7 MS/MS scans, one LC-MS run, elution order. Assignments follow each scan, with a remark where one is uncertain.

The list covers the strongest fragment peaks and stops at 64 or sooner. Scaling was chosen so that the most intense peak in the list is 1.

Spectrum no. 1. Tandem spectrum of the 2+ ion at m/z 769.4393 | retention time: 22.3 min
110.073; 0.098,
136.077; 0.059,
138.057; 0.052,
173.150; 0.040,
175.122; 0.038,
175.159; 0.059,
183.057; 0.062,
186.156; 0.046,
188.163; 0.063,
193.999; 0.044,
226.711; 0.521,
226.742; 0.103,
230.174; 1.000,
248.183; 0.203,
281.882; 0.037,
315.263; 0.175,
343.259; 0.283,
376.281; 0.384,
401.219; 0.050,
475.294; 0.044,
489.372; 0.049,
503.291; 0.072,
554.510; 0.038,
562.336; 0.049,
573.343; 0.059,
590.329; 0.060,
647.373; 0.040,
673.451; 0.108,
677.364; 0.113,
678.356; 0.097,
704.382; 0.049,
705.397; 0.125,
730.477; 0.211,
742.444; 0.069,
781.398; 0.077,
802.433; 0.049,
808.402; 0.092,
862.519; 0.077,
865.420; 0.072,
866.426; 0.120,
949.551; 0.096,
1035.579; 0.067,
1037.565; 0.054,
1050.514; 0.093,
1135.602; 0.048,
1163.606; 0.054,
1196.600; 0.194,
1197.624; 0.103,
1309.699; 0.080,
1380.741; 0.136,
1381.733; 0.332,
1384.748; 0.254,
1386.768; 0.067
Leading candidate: [+229.1629]-IC[+57.0215]SSMGPSIK[+229.1629] (prob. 0.99)
Backbone bonds with an ion: 8 of 9 | Measured neutral mass: 1536.864 Da
What each peak is: whole tag (230.174); a1 (315.263); b1 (343.259); y1 (376.281); a2 (475.294); y2 (489.372); b2 (503.291); a3 (562.336); b3 (590.329); y4 (673.451); b4 (677.364); b4 M+1 (678.356); y5 (730.477); b5 (808.402); b6 (865.420); y8 (1035.579)

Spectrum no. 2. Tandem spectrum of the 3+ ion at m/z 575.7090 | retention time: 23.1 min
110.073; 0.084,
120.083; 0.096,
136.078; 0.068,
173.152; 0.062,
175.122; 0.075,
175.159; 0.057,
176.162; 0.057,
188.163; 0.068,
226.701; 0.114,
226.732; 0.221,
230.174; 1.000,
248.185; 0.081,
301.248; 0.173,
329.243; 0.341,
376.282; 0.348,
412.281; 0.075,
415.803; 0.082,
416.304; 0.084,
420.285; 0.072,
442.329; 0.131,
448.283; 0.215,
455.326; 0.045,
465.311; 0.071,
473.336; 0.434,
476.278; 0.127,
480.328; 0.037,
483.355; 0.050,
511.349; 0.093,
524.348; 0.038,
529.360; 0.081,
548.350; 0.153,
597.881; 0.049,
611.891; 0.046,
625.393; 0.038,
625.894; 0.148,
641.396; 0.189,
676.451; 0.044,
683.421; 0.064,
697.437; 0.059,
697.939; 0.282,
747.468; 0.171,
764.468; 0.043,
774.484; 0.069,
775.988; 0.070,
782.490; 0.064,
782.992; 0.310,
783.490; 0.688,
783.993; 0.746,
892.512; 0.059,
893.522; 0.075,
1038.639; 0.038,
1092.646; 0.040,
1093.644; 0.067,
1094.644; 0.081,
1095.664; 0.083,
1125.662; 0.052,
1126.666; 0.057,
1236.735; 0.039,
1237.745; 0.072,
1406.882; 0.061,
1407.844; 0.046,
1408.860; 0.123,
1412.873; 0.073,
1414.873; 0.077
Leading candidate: [+229.1629]-VISFSEK[+229.1629]PK[+229.1629] picked at isotope +3 (prob. 0.99)
Backbone bonds with an ion: 7 of 8 | Measured neutral mass: 1724.105 Da (M+3 peak)
What each peak is: imm F (120.083); whole tag (230.174); a1 (301.248); b1 (329.243); y1 (376.282); y3^2 (415.803); y3^2 M+1 (416.304); b2 (442.329); y2-H2O (455.326); y2 (473.336); y4^2 (480.328); b3-H2O (511.349); b3 (529.360); b7^2 (625.393); b7^2 M+1 (625.894); y8^2 (697.437); y8^2 M+1 (697.939); b6 (892.512); b6 M+1 (893.522)

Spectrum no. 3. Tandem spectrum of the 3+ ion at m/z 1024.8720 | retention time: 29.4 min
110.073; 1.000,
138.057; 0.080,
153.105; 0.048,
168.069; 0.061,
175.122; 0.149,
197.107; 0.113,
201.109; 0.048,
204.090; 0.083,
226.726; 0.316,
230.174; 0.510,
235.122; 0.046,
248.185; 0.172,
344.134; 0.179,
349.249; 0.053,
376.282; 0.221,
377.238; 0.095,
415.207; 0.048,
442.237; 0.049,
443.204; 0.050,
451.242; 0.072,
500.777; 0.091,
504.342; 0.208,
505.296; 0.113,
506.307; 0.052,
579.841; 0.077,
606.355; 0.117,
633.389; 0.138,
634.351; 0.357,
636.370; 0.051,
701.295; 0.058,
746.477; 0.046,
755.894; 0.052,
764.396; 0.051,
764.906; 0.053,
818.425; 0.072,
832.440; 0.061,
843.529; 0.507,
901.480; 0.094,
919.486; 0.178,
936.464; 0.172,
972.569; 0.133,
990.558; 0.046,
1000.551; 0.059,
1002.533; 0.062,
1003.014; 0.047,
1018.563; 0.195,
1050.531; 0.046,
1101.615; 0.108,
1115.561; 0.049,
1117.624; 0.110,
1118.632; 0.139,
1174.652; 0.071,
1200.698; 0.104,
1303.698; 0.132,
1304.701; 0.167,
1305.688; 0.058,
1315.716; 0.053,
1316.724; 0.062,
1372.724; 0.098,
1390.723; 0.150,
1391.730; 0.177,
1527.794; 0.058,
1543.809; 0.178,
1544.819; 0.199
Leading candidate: [+229.1629]-FQEPSTVVGESHPMDVEEPLEQK[+229.1629] picked at isotope +2 (prob. 0.99)
Backbone bonds with an ion: 20 of 22 | Measured neutral mass: 3071.594 Da (M+2 peak)
What each peak is: imm H (110.073); whole tag (230.174); internal HP (235.122); internal PMD (344.134); a1 (349.249); y1 (376.282); b1 (377.238); internal PMDV (443.204); y2 (504.342); b2 (505.296); b2 M+1 (506.307); a3 (606.355); y3 (633.389); b3 (634.351); internal PMDVEE (701.295); y4 (746.477); b12-NH3^2 (755.894); b12^2 (764.396); b12^2 M+1 (764.906); b5 (818.425); y12-NH3^2 (832.440); y5 (843.529); b6-H2O (901.480); b6 (919.486); y6 (972.569); a7 (990.558); b7-H2O (1000.551); b7 (1018.563); y7 (1101.615); b8 (1117.624); b8 M+1 (1118.632); b9 (1174.652); y8 (1200.698); b10 (1303.698); b10 M+1 (1304.701); b10 M+2 (1305.688); y9 (1315.716); y9 M+1 (1316.724); b11-H2O (1372.724); b11 (1390.723); b11 M+1 (1391.730); b12 (1527.794); y11 (1543.809); y11 M+1 (1544.819)

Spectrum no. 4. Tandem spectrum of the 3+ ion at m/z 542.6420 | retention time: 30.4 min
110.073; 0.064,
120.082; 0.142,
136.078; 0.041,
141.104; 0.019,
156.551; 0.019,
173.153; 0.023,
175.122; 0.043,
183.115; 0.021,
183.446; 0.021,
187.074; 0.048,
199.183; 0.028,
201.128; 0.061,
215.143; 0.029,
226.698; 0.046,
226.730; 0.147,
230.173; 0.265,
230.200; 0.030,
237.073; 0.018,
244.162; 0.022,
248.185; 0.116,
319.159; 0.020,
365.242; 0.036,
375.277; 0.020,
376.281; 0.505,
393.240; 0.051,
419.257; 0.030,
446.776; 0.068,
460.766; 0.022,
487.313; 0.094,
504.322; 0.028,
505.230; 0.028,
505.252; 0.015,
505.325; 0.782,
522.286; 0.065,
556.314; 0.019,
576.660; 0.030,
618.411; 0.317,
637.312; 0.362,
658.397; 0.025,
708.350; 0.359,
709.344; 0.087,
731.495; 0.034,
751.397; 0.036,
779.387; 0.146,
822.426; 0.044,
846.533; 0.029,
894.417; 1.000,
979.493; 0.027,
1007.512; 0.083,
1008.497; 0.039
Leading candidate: [+229.1629]-YEDAADLLEK[+229.1629] picked at isotope +1 (prob. 0.99)
Backbone bonds with an ion: 9 of 9 | Measured neutral mass: 1624.904 Da (M+1 peak)
What each peak is: imm Y (136.078); internal DA (187.074); whole tag (230.173); y2-H2O^2 (244.162); a1 (365.242); y1 (376.281); b1 (393.240); y2-H2O (487.313); y2 (505.325); b2 (522.286); y3 (618.411); b3 (637.312); b4 (708.350); b4 M+1 (709.344); y4 (731.495); a5 (751.397); b5 (779.387); y5 (846.533); b6 (894.417); b7 (1007.512)

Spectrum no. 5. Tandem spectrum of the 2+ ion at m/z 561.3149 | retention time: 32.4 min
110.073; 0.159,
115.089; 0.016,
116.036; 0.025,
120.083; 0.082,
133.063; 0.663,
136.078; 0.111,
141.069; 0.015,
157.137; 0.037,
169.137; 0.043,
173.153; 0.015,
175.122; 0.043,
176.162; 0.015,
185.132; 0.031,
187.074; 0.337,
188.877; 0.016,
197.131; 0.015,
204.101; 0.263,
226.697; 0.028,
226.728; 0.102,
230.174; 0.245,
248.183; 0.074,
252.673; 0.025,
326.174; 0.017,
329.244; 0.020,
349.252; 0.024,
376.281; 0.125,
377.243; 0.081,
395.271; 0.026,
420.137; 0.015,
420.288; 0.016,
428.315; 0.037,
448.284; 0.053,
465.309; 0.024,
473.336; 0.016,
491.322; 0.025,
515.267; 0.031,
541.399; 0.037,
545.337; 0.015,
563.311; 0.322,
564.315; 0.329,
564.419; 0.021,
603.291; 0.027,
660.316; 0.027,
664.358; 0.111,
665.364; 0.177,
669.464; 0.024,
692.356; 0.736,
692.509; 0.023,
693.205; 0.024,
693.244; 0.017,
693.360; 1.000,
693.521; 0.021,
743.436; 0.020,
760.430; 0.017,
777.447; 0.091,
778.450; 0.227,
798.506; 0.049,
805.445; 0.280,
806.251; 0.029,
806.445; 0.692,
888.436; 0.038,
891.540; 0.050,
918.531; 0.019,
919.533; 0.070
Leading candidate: [+229.1629]-FADELIAN (prob. 0.99)
Backbone bonds with an ion: 7 of 7 | Measured neutral mass: 1120.615 Da
What each peak is: y1-NH3 (116.036); imm F (120.083); y1 (133.063); y2-NH3 (187.074); y2 (204.101); whole tag (230.174); a1 (349.252); b1 (377.243); a2 (420.288); b2 (448.284); b3 (563.311); a4 (664.358); b4 (692.356); a5 (777.447); b5 (805.445); b6 (918.531)

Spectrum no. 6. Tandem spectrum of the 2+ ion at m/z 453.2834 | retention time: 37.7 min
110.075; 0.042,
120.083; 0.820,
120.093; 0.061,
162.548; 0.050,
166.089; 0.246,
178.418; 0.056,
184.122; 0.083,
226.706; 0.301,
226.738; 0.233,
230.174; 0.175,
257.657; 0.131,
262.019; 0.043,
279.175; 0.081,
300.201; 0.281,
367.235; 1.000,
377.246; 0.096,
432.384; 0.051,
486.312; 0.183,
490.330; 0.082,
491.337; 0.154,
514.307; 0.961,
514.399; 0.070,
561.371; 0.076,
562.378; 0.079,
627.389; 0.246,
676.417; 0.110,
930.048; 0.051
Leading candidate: [+229.1629]-HPAAPAL (prob. 0.60); alternatively other (prob. 0.40)
Measured neutral mass: 904.552 Da
What each peak is: whole tag (230.174); y3 (300.201); b1 (367.235)

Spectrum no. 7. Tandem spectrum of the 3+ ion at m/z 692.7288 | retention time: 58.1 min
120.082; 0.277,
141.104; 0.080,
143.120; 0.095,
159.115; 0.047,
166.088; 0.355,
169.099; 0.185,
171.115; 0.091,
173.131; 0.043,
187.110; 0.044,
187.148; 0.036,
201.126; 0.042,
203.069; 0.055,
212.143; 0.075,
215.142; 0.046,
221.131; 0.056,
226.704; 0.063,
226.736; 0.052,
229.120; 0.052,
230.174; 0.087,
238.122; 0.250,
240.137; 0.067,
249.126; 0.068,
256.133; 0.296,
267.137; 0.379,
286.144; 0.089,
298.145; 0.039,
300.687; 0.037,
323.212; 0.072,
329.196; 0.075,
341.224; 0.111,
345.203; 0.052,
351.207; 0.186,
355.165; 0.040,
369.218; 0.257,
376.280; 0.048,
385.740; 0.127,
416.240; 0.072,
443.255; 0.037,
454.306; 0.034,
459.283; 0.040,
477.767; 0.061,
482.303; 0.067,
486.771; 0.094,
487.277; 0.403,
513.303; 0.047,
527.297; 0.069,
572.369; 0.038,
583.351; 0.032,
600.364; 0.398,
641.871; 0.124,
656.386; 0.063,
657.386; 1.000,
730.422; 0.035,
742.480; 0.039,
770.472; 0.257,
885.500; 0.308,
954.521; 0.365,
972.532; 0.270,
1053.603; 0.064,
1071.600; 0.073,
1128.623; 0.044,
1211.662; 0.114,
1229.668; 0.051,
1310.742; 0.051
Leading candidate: [+229.1629]-DAALGIDSVGTVPASLITF (prob. 0.99)
Backbone bonds with an ion: 13 of 18 | Measured neutral mass: 2075.165 Da
What each peak is: imm F (120.082); internal PA-CO (141.104); internal LG-CO (143.120); internal SV-CO (159.115); y1 (166.088); internal PA (169.099); internal LG (171.115); internal TV-CO (173.131); internal SV (187.110); internal IT-CO (187.148); internal TV (201.126); internal DS (203.069); internal IT (215.142); internal ID (229.120); whole tag (230.174); internal PAS-H2O (238.122); y2-H2O (249.126); internal PAS (256.133); y2 (267.137); internal GID (286.144); b1 (345.203); internal TVPA (369.218); b2 (416.240); a3 (459.283); internal PASLI (482.303); b3 (487.277); a4 (572.369); internal PASLIT (583.351); b4 (600.364); b5 (657.386); y7-H2O (730.422); a6 (742.480); b6 (770.472); b7 (885.500); b8-H2O (954.521); b8 (972.532); b9 (1071.600); b10 (1128.623); b11-H2O (1211.662); b11 (1229.668); b12-H2O (1310.742)

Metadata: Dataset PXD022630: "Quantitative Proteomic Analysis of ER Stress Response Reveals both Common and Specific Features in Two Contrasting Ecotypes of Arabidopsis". Organism of origin: Arabidopsis thaliana. The sample: material: whole seedlings. Enzyme: trypsin. Fragmentation: HCD; instrument: Q Exactive.